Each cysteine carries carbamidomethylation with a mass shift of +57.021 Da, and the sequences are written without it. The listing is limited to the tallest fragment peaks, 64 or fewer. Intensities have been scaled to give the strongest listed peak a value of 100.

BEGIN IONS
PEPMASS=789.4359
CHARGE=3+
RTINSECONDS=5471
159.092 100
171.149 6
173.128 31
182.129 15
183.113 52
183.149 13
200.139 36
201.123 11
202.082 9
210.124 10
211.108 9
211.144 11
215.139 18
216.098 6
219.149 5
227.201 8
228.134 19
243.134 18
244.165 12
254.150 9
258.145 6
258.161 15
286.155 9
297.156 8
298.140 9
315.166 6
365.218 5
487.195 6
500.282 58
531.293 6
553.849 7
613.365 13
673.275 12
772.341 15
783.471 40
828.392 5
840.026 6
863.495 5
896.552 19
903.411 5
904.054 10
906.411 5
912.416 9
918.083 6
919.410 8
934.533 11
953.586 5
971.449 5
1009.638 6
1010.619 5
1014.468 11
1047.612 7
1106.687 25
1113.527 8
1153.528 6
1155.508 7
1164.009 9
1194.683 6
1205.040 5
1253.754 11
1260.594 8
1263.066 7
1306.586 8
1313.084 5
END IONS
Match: EIVPASCAWVFPLLGILPQQK
Est. probability: 0.99
PTMs: only the fixed ones | Backbone bonds with an ion: 10 of 20 | Source protein: Elongation factor 1-gamma (eEF1gamma, Q9NJH0) | Position in protein: 103-123 | Species: Drosophila melanogaster | Observed mass: 2365.286 Da | Termini: one end was not made by the enzyme
Peak annotations: 500.28 -> y4; 613.37 -> y5; 783.47 -> y7; 896.55 -> y8; 1009.64 -> y9; 1106.69 -> y10; 553.85 -> y10 2+; 1253.75 -> y11; 243.13 -> b2; 828.39 -> b8; 1014.47 -> b9; 1113.53 -> b10; 1260.59 -> b11; 258.15 -> y2-NH3; 215.14 -> a2; 183.15 -> internal PL-CO; 211.14 -> internal PL; 258.16 -> internal WV-CO; 286.16 -> internal WV; 487.20 -> internal PASCA; 673.28 -> internal PASCAW; 159.09 -> Imm-W

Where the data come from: Sample: Drosophila melanogaster. TurboID proximity labeling in Drosophila ovaries was used to map the proximal proteome of the piRNA biogenesis endoribonuclease Zucchini (Zuc). Biotinylated peptides from ovaries expressing Zuc-TurboID were compared with a control TurboID construct, here a nuclear export signal (NES) TurboID. Experimental condition: material: ovary; genotype: transgenic Zucchini-TurboID; treatment: bait: Zucchini-TurboID; extract: streptavidin-enriched biotinylated peptides. Peptides were generated by digestion with trypsin. The spectra come from Orbitrap Eclipse, and fragmentation was by HCD.